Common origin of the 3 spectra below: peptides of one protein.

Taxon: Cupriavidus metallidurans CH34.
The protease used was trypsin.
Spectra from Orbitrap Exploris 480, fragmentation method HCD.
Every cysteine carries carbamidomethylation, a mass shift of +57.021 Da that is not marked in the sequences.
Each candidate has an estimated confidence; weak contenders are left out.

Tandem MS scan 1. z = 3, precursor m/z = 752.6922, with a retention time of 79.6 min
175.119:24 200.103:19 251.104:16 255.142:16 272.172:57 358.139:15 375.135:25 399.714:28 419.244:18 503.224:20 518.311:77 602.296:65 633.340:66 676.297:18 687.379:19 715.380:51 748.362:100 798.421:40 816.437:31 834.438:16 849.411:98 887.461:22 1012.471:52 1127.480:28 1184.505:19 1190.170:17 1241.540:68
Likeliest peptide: KCDVVLTAQGGDYTN(deam)DVFPR
ID confidence: near certain, 99%
Fragment ions: y6 (748.362), y7 (849.411), y4 (518.311), y11 (1241.540), y5 (633.340), b5 (602.296), y2 (272.172), y8 (1012.471), b6 (715.380), b7-H2O (798.421), b7 (816.437), b7-H2O 2+ (399.714), y9 (1127.480), internal-CDV (375.135), y1 (175.119), b8 (887.461), b4 (503.224), internal-AQ (200.103), y10 (1184.505), y12-H2O 2+ (676.297), y3 (419.244), y2-NH3 (255.142)

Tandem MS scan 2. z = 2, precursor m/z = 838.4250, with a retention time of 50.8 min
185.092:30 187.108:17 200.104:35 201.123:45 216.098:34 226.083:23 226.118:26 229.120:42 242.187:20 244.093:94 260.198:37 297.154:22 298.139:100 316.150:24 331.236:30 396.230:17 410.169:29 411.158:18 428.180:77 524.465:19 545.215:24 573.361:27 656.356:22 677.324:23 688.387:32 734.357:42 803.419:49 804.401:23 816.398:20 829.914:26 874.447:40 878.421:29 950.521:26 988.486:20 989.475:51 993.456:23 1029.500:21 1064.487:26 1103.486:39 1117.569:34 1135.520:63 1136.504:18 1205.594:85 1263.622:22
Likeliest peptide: NETTLKDAN(deam)DIEALK
ID confidence: near certain, 98%
Fragment ions: b2 (244.093), b4-H2O (428.180), y9 (989.475), y7 (803.419), y8 (874.447), b10 (1103.486), y2 (260.198), a2 (216.098), y10 (1117.569), y6 (688.387), y3 (331.236), y5 (573.361), p-NH3 2+ (829.914), b2-H2O (226.083), y2-H2O (242.187)

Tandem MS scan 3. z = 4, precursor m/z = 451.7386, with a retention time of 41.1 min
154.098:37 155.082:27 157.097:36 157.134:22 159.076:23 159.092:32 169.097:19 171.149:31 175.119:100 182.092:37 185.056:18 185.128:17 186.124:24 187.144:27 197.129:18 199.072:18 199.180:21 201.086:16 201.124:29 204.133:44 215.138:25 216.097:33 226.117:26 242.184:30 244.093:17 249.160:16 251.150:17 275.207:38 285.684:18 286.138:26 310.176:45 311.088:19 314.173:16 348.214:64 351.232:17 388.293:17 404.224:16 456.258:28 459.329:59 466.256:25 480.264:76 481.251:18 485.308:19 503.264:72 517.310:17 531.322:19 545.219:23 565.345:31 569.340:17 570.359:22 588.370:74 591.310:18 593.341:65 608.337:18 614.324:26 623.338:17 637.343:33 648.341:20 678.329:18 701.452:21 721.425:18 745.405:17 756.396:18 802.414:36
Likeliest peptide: NETTLKDAN(deam)DIEALKK
ID confidence: very likely, 95%
Fragment ions: y5 (588.370), y4 (459.329), y2 (275.207), a2 (216.097), y11-H2O 2+ (614.324), y8 2+ (466.256), y5-H2O (570.359), y6 (701.452), y5-H2O 2+ (285.684), y11 2+ (623.338), b2 (244.093), y6 2+ (351.232), y3 (388.293), internal-IEA (314.173)

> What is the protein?
Aspartate-semialdehyde dehydrogenase (asd, Q1LKH8).

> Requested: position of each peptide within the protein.
NETTLKDANDIEALK (49-63), NETTLKDANDIEALKK (49-64), KCDVVLTAQGGDYTNDVFPR (64-83).

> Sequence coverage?
35 of 378 residues covered (9%).